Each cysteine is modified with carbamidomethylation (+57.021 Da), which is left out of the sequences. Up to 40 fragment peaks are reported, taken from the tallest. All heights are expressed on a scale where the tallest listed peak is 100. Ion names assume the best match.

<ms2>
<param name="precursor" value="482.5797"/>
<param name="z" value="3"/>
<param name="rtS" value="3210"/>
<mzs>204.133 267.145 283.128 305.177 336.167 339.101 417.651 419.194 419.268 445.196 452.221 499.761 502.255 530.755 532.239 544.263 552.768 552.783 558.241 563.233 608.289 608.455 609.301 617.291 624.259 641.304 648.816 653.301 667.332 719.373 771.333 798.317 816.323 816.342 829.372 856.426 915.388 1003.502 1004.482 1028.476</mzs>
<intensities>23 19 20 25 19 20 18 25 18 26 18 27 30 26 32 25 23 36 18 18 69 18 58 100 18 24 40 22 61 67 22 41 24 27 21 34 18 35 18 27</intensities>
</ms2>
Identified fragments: y2 204.133, y3 305.177, y8^2 502.255, y9-NH3^2 544.263, y9^2 552.783, y10-H2O^2 608.289, y10^2 617.291, b11-H2O^2 641.304, y6 719.373, y7 856.426, y8 1003.502, b8 1028.476
Leading candidate: LVETFHDWITGK - high, 99%
PTMs: none; Chemical formula: C68H100N16O19; Theoretical neutral mass: 1444.7351 Da; Matched intensity: 41%; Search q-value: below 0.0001; Species: Homo sapiens; Precursor neutral mass: 1444.717 Da; Cleavage: one end was not made by the enzyme; Residues whose order the peaks leave open: L1-V2, D7-W8, G11-K12

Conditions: Species of origin: Homo sapiens. Recorded for this sample: material: esophagogastric junction tissue. Proteins were subjected to digestion with trypsin. Mass spectrometer used: autoflex.